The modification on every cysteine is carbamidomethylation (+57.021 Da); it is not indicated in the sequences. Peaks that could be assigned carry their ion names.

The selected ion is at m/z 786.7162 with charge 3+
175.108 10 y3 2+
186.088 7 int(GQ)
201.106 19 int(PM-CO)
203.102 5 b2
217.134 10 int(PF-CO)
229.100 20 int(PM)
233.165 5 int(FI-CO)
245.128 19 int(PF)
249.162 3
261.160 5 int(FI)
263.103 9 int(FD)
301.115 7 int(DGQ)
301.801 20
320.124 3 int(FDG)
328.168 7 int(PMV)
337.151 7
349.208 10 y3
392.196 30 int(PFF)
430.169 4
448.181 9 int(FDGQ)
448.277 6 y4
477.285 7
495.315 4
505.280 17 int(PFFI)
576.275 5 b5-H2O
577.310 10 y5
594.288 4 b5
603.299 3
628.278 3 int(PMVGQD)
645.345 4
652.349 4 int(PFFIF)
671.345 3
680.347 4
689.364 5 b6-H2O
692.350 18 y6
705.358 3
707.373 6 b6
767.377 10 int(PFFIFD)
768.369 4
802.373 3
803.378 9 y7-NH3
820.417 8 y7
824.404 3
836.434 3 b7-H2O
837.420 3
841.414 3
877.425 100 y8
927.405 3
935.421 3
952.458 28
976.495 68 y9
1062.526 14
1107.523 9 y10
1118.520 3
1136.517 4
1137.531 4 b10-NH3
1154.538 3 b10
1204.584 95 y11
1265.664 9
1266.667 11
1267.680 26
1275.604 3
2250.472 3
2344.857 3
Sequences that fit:
1. TTPFFIFDGQPMVGQDEVTTK (confident, 99%)
Calculated mass: 2357.1249 Da
Error: +0.8 ppm
Backbone bonds with an ion: 12 of 20
From protein: MKT1 protein (SMACR_02537, A0A8S8ZSS4)
Residues whose order the peaks leave open: P3-F5, F7-Q10, T19-K21

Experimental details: The material is from Sordaria macrospora. Sample details: strain: R19027 (wild type); genotype: wild type; genome: PRJNA391581; material: mycelium; time: 7 days; medium: BMM liquid medium; method: trypsin digestion, pH 8. Digested with trypsin.